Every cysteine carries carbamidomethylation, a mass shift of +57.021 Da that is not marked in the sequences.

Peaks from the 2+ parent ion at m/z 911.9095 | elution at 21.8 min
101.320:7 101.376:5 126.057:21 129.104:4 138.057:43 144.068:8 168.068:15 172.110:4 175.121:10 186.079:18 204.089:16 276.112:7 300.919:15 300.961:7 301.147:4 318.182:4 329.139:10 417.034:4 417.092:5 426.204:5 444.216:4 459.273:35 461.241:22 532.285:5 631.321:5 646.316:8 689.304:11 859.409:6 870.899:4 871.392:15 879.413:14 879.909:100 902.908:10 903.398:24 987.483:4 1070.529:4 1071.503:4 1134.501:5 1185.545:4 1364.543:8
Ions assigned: y1 (175.121); y4 (459.273); y6 (631.321); y8 (859.409); y9 (987.483); y10 (1134.501); b6 (689.304); b12 (1364.543); y11-CH4SO (1185.545); p-CH4SO(2+) (879.909); p-H2O(2+) (902.908); p-NH3(2+) (903.398)
Proposed peptide: KGEMQDM[+15.9949]QNNGN[+0.9840]GQVR (prob. 80%)
Precursor neutral mass: 1821.804 Da

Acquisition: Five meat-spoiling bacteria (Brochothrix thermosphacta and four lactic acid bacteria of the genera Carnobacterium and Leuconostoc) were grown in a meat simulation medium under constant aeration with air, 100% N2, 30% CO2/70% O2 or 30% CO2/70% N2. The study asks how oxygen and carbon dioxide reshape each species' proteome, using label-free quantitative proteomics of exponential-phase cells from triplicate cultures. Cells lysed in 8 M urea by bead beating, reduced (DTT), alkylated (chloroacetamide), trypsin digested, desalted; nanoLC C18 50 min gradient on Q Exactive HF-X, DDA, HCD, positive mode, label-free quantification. Sample details: material: bacterial cells; medium: meat simulation medium; time: exponential growth phase. Digestion: trypsin. Fragmentation: HCD; instrument: Q Exactive HF-X.